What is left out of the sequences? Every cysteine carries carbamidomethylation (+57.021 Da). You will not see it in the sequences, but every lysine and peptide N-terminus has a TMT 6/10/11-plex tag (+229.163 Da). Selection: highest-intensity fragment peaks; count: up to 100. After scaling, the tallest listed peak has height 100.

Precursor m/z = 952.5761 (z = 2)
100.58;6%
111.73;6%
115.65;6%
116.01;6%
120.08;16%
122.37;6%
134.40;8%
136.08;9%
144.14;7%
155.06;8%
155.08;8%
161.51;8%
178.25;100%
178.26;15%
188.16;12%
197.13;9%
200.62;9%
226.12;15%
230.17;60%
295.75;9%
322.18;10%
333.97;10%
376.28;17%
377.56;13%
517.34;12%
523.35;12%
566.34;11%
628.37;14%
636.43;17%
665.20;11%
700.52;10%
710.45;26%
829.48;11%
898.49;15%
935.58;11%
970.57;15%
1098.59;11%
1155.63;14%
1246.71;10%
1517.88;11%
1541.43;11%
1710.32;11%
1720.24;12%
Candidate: GVNQLIDEGILFK
Assignment confidence: almost certain
Alternatives: none
Mods: only the fixed ones
Chemical formula: C82[13C]8H148N18[15N]2O24
Theoretical neutral mass: 1903.1184 Da
Precursor mass error: +10.1 ppm
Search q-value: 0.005
Species: Desulfitobacterium hafniense
Precursor neutral mass: 1903.138 Da
Order not fixed by the main ion series: G1-Q4, L5-D7, E8-G9
Assignments:
376.28 → y1
523.35 → y2
636.43 → y3
935.58 → y6
628.37 → b4
1155.63 → b9
120.08 → F immonium
230.17 → whole tag

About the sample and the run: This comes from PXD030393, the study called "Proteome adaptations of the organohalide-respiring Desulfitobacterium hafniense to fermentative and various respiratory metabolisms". Sample origin: Desulfitobacterium hafniense DCB-2. Sample conditions: strain: DCB-2; material: cells; extract: OFF-Gel peptide fraction; fraction: 02. enzyme=trypsin. Instrument: Orbitrap Fusion Lumos; fragmentation: HCD.